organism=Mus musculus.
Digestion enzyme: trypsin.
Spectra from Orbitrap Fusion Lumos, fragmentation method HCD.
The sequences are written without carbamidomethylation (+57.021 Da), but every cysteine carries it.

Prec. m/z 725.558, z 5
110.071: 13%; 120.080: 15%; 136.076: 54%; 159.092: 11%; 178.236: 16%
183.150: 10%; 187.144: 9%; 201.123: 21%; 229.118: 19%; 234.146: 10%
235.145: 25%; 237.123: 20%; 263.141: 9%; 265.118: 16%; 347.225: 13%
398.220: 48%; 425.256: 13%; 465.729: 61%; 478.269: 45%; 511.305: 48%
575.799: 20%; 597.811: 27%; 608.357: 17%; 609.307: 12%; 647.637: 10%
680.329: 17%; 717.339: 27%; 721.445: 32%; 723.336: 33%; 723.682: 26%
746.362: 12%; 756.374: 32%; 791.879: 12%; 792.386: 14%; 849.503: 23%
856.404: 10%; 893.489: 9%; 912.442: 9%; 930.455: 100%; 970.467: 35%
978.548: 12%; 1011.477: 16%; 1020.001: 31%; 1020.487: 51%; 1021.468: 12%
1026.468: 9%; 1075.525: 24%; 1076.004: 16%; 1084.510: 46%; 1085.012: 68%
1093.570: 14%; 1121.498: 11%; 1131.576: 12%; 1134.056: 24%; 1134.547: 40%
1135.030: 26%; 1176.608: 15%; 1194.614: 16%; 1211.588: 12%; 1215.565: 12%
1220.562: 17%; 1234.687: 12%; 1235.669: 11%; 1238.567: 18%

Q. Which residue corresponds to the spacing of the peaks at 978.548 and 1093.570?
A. The gap amounts to 115.022; the matching residue is aspartate (D) at residue mass 115.027.

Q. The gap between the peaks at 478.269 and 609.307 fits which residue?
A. The gap equals 131.038 and corresponds to methionine (M), which has a residue mass of 131.040.

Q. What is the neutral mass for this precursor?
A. 3622.754 Da, calculated as (m/z − 1.00728) × 5.

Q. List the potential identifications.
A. IFHLPLQEDTYVEVDLEHEWTVPSHMPFSK (confidence 99%)

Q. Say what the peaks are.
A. 234.15 y2, 478.27 y4, 609.31 y5, 746.36 y6, 930.46 y8, 465.73 y8^2, 723.34 y12^2, 791.88 y13^2, 856.40 y14^2, 970.47 y16^2, 1020.00 y17^2, 680.33 y17^3, 1084.51 y18^2, 1134.06 y19^2, 756.37 y19^3, 1215.57 y20^2, 398.22 b3, 511.31 b4, 608.36 b5, 721.45 b6, 849.50 b7, 425.26 b7^2, 978.55 b8, 1093.57 b9, 1194.61 b10, 597.81 b10^2, 912.44 y8-H2O, 1011.48 y17-NH3^2, 1075.53 y18-H2O^2, 1076.00 y18-NH3^2, 1176.61 b10-H2O, 201.12 int TV, 229.12 int VE, 235.15 int YV-CO, 237.12 int TY-CO, 263.14 int YV, 265.12 int TY, 110.07 imm. H, 120.08 imm. F, 136.08 imm. Y, 159.09 imm. W, 792.39 y13^2 iso1, 1085.01 y18^2 iso1

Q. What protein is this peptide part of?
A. Multifunctional protein CAD (Cad, B2RQC6), residues 1739 to 1768.

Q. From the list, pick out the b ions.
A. b3, b4, b5, b6, b7, b8, b9 and b10.

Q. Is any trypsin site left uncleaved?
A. No missed cleavages.

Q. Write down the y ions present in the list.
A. y2, y4, y5, y6, y8, y12, y13, y14, y16, y17, y18, y19 and y20.